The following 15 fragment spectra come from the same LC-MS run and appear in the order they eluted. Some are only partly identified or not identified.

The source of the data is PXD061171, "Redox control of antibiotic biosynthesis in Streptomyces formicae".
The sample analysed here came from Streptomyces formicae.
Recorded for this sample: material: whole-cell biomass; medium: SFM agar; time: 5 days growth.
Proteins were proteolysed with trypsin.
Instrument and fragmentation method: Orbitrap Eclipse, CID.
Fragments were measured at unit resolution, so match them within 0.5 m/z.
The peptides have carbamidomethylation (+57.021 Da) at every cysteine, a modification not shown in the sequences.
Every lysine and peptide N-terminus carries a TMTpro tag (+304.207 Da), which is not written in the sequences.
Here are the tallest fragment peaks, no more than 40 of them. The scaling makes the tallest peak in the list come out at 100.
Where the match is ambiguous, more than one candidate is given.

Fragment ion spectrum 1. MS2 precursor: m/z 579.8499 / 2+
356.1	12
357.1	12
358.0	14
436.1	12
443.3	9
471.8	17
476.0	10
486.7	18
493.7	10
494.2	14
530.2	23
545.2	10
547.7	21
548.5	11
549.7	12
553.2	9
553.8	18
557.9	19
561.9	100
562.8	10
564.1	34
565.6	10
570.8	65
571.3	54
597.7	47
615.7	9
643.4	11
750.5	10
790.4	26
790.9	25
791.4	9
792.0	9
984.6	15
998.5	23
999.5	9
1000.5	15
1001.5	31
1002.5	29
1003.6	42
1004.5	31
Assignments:
553.2 y4
984.6 b6
570.8 precursor-H2O 2+
Sequence: TTVQHLR (confidence 0.40)

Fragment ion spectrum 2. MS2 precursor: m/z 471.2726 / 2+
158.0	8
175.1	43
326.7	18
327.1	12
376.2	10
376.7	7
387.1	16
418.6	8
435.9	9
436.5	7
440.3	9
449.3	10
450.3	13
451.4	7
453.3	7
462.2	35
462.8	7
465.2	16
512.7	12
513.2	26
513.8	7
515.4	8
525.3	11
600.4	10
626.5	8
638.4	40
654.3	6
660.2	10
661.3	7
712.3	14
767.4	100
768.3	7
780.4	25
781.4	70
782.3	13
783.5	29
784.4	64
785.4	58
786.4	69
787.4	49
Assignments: no ion series assigned
Sequence: no peptide assigned

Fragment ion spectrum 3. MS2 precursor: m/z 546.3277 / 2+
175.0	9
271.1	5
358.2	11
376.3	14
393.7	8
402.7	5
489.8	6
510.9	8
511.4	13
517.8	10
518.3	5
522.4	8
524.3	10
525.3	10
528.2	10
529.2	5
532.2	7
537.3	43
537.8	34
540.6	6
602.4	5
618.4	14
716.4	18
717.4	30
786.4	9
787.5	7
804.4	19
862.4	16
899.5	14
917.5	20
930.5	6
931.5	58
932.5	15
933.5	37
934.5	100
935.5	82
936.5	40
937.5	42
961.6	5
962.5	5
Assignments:
175.0 y1 +R
602.4 y6
716.4 y7 +N
376.3 b1 +A
618.4 b4 +NGA
717.4 b5 +V
804.4 b6 +S
917.5 b7 +L
271.1 y2-NH3
358.2 y3-NH3
528.2 y5-NH3
786.4 b6-H2O
899.5 b7-H2O
537.3 precursor-H2O 2+
Sequence: ANGAVSLR (confidence 0.95)
PTMs: only the fixed ones; Precursor error: -1.0 ppm; Matched intensity: 29%; Residues the ladder does not order: G3-A4

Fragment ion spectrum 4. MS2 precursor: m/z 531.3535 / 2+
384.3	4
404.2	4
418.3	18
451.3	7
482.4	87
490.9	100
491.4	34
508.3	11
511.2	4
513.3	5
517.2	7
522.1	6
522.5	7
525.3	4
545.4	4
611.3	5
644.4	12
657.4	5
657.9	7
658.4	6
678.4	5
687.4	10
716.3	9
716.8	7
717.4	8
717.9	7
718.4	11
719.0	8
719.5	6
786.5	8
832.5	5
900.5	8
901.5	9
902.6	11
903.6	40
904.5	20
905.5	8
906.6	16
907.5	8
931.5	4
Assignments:
545.4 y5
644.4 y6 +V
418.3 b1 +L
517.2 b2 +V
687.4 b4 +GI
786.5 b5 +V
522.5 precursor-H2O 2+
Sequence: LVGIVTR (confidence 0.60)

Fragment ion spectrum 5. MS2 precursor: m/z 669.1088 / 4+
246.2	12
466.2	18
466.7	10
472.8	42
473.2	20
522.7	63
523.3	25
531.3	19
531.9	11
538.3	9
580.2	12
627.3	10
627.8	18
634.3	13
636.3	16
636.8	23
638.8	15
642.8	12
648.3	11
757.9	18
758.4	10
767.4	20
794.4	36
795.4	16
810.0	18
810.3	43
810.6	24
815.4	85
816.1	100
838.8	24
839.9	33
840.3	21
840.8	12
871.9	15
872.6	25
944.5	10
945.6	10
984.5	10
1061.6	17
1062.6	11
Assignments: no ion series assigned
Sequence: no peptide assigned

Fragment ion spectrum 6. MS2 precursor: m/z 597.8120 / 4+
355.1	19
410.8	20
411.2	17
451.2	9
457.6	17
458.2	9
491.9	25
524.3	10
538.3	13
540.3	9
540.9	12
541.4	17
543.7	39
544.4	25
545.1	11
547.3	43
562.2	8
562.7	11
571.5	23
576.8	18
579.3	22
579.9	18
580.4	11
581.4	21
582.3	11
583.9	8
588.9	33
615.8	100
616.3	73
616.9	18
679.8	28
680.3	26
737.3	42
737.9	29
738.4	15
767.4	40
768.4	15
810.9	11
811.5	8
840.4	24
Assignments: no ion series assigned
Sequence: unassigned

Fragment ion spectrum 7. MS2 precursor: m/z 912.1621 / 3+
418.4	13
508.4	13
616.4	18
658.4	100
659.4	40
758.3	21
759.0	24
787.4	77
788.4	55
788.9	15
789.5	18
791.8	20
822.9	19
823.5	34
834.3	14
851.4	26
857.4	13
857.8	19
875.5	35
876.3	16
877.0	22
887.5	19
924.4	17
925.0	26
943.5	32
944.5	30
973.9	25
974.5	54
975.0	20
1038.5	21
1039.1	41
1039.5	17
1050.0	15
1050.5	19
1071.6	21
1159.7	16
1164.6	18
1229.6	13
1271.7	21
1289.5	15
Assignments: no ion series assigned
Sequence: unassigned

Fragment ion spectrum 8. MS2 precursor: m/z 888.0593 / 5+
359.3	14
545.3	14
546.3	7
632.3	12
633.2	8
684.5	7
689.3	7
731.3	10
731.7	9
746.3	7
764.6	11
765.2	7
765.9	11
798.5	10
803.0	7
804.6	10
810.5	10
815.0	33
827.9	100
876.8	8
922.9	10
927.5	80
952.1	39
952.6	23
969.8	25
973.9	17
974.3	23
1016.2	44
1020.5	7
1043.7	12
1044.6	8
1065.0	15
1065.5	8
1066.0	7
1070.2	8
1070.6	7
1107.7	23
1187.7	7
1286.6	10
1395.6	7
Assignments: no ion series assigned
Sequence: unknown

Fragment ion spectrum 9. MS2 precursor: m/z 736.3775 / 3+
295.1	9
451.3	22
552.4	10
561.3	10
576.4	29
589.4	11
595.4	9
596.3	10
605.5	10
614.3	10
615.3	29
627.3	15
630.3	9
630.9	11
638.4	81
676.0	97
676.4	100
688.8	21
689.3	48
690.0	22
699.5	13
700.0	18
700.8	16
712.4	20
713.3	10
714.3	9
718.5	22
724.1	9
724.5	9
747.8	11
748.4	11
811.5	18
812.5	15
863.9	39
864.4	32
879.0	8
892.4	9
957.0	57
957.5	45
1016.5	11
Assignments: no ion series assigned
Sequence: unassigned

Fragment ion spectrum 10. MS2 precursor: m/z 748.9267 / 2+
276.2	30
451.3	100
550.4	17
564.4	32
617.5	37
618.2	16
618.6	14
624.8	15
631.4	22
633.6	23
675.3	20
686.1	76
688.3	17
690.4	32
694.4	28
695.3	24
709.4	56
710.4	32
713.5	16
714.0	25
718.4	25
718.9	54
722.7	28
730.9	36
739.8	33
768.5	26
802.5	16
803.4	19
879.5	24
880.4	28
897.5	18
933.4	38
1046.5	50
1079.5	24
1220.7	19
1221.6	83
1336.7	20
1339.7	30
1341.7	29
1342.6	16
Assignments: no ion series assigned
Sequence: unassigned

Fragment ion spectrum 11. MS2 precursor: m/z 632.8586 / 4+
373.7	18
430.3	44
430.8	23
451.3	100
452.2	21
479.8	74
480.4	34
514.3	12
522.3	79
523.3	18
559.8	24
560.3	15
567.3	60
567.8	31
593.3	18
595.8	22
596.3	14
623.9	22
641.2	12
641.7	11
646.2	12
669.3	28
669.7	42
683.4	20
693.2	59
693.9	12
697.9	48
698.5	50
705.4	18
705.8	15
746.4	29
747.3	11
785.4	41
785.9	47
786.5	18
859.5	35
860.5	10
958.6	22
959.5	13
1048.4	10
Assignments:
451.3 y1 +K
522.3 y2 +A
593.3 y3 +A
567.3 y9 2+
623.9 y10 2+ +L
705.4 y11 2+ +Y
785.4 y12 2+ +C
1048.4 y17 2+
859.5 b5
958.6 b6 +V
697.9 b9 2+ +CYL
514.3 b2-H2O
746.4 b4 or b10 2+
452.2 y1 13C
523.3 y2 13C
860.5 b5 13C
959.5 b6 13C
Sequence: QVDVLVCYLPVGSEAAAK picked at isotope +1 (confidence 0.90)
PTMs: only the fixed ones; Matched intensity: 47%; Residues the ladder does not order: V2-L5, P10-A15

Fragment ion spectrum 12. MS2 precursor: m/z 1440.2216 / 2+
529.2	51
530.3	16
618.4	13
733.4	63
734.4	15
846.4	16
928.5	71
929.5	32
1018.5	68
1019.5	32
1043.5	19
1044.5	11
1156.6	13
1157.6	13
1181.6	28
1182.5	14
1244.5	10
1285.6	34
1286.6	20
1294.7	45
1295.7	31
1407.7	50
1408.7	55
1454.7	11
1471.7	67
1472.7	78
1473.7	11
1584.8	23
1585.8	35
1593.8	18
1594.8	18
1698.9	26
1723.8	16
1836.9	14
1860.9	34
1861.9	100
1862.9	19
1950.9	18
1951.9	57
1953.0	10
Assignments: no ion series assigned
Sequence: unassigned

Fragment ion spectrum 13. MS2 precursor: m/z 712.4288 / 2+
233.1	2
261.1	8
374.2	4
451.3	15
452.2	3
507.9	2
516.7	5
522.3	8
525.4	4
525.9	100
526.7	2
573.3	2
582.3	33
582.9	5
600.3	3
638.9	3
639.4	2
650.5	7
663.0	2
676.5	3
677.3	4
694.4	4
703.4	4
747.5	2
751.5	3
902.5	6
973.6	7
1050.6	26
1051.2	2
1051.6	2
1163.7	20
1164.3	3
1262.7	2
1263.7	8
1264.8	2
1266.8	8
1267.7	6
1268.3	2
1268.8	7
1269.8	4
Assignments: no ion series assigned
Sequence: unknown

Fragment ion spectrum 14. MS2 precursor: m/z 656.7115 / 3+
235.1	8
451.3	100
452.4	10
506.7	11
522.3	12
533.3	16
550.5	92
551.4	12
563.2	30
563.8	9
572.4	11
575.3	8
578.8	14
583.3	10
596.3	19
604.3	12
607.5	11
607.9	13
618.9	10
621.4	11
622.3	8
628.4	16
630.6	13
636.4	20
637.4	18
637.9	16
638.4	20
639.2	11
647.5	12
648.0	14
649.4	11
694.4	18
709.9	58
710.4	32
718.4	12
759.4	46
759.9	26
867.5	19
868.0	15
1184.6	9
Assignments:
451.3 y1 +K
550.5 y2 +V
621.4 y3 +A
596.3 b8 2+
709.9 b10 2+ +RA
759.4 b11 2+ +V
533.3 y2-NH3
452.4 y1 13C
551.4 y2 13C
Sequence: DVECQALARAVK (confidence 0.75)

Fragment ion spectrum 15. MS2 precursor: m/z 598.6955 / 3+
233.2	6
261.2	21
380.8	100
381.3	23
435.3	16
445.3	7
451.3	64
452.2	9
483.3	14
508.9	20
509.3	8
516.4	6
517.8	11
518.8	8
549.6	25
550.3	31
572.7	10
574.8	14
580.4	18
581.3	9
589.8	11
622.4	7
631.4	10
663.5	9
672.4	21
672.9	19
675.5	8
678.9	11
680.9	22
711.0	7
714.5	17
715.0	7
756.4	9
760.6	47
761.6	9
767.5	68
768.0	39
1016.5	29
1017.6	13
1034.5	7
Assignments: no ion series assigned
Sequence: not identified